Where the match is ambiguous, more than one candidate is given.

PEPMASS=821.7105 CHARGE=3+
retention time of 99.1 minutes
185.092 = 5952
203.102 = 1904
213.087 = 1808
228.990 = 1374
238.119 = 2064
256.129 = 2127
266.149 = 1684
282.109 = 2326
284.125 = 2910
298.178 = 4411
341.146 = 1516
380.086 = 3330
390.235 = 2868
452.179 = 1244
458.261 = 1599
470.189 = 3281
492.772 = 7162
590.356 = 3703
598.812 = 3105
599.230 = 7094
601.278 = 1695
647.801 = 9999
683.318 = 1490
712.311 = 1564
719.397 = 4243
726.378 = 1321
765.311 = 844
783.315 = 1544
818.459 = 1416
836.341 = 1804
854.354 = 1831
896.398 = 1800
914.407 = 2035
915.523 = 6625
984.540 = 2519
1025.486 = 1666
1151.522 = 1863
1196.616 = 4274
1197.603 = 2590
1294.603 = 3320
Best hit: TTLPGEGEEPSAPDS[+79.9663]PVESLGSVK [fairly high, 90%]
Formula: C101H164N25O44P
Calculated monoisotopic mass: 2462.1102 Da
Intensity explained: 84%
Backbone bonds with an ion: 9 of 23
Species: Caenorhabditis elegans
Precursor neutral mass: 2462.110 Da
Order not fixed by the main ion series: L3-E9, P10-S11, P13-S15, S19-L20, G21-K24
Assignments:
mz,ion
390.235,y4
590.356,y6
719.397,y7
818.459,y8
915.523,y9
458.261,y9(2+)
1294.603,y12
647.801,y12(2+)
683.318,y13(2+)
203.102,b2
914.407,b9
984.540,y10-98
492.772,y10-98(2+)
1196.616,y12-98
598.812,y12-98(2+)
726.378,y15-98(2+)
1025.486,y21-98(2+)
185.092,b2-18
298.178,b3-18
896.398,b9-18
1151.522,b12-18
213.087,int. PD
238.119,int. PSA-18
256.129,int. PSA
284.125,int. PGE
341.146,int. PGEG
380.086,int. PDS[+79.9663]
470.189,int. PGEGE
599.230,int. PGEGEE

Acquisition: Organism of origin: Caenorhabditis elegans. The sample: material: whole animals, neuronal proteins labelled by TurboID; genotype: pan-neuronal pkc-1(A160E) gain of function; pan-neuronal TurboID; time: young adult; extract: streptavidin-enriched proteins, phosphopeptides. Digest: trypsin. Recorded with HCD fragmentation (instrument: Q Exactive HF).